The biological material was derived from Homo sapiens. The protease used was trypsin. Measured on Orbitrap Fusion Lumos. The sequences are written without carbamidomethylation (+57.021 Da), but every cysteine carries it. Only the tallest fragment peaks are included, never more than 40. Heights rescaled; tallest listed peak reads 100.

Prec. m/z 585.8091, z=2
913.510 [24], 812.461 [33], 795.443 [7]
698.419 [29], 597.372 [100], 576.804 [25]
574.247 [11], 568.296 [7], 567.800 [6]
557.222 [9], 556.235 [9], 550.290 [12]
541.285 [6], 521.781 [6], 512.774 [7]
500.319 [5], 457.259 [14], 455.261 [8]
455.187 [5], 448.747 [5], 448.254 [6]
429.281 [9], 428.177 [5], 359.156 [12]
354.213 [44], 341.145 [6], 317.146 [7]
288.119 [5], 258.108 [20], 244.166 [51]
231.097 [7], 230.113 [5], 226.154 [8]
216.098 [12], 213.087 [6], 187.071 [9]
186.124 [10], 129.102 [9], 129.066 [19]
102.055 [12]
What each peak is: 244.166 y2 +PK; 429.281 y4 +GK; 500.319 y5 +A; 597.372 y6 +P; 698.419 y7 +T; 812.461 y8 +N; 913.510 y9 +T; 457.259 y9(2+); 521.781 y10(2+) +E; 550.290 y11(2+) +G; 129.066 b2 +AG; 258.108 b3 +E; 359.156 b4 +T; 574.247 b6 +NT; 129.102 y1-H2O; 226.154 y2-H2O; 795.443 y8-NH3; 448.254 y9-H2O(2+); 448.747 y9-NH3(2+); 512.774 y10-H2O(2+); 541.285 y11-H2O(2+); 341.145 b4-H2O; 455.187 b5-H2O; 556.235 b6-H2O; 557.222 b6-NH3; 230.113 a3; 576.804 precursor-H2O(2+); 186.124 internal GK; 187.071 internal GE; 213.087 internal ET-H2O; 216.098 internal TN; 231.097 internal ET; 288.119 internal GET; 317.146 internal TNT; 354.213 internal PAGK; 102.055 imm. E
Interpretation: AGETNTPAGKPK (0.99)
Formula: C49H83N15O18 | Mass error: -0.3 ppm | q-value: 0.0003 | Taxon: Homo sapiens